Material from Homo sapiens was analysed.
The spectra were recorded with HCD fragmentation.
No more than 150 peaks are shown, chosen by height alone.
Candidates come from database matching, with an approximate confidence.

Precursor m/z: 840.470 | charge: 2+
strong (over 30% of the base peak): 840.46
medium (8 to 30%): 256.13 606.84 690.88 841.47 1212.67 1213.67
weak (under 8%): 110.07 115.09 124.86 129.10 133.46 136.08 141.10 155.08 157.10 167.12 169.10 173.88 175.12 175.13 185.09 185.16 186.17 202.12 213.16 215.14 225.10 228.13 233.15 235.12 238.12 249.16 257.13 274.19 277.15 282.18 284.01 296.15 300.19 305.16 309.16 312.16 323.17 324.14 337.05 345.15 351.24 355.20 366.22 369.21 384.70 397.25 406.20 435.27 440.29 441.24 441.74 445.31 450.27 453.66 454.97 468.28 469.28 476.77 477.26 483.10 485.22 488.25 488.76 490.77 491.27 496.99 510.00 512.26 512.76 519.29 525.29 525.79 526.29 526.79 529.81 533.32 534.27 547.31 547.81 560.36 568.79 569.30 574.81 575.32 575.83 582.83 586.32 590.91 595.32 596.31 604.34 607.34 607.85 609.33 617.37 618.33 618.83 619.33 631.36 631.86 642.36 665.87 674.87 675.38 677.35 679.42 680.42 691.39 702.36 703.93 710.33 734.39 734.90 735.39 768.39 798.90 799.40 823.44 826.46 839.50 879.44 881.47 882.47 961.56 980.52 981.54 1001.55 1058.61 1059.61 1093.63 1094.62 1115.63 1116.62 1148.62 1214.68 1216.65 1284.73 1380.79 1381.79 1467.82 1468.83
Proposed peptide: LVSPAPGPGPQPHLVIT (90%)
Monoisotopic mass: 1678.9406 Da
Protein match: Transcription factor RelB (RELB, Q01201)
Location: 114-130
Measured neutral mass: 1678.925 Da
Marked peaks: 1212.67 is y12 | 606.84 is y12²⁺ | 1213.67 is y12 M+1 | 256.13 is int SPA | 690.88 is y14²⁺ | 213.16 is b2 | 618.33 is b13²⁺ | 185.16 is a2 | 607.34 is y12²⁺ M+1 | 734.39 is y15²⁺ | 691.39 is y14²⁺ M+1 | 1058.61 is y10 | 300.19 is b3 | 618.83 is b13²⁺ M+1 | 185.09 is int SP | 734.90 is y15²⁺ M+1 | 674.87 is b14²⁺ | 1214.68 is y12 M+2 | 1380.79 is y14 | 468.28 is b5 | 607.85 is y12²⁺ M+2 | 1381.79 is y14 M+1 | 534.27 is int PGPGPQ | 1467.82 is y15 | 679.42 is y6 | 440.29 is a5 | 169.10 is int PA | 110.07 is imm H | 1059.61 is y10 M+1 | 1115.63 is y11 | 642.36 is y13²⁺ | 141.10 is int PA-CO | 1468.83 is y15 M+1 | 233.15 is y2 | 609.33 is b13-H2O²⁺ | 529.81 is y10²⁺ | 1001.55 is b11 | 323.17 is int PQP | 604.34 is b7-H2O | 560.36 is int PHLVI | 680.42 is y6 M+1 | 735.39 is y15²⁺ M+2 | 397.25 is b4 | 157.10 is int SP-CO | 469.28 is b5 M+1 | 619.33 is b13²⁺ M+2 | 961.56 is y9 | 215.14 is y2-H2O | 665.87 is b14-H2O²⁺ | 235.12 is int PH | 450.27 is b5-H2O | 238.12 is int SPA-H2O | 257.13 is int SPA M+1 | 186.17 is a2 M+1 | 355.20 is int VSPA | 309.16 is int PGPG | 155.08 is int PG | 282.18 is b3-H2O | 445.31 is y4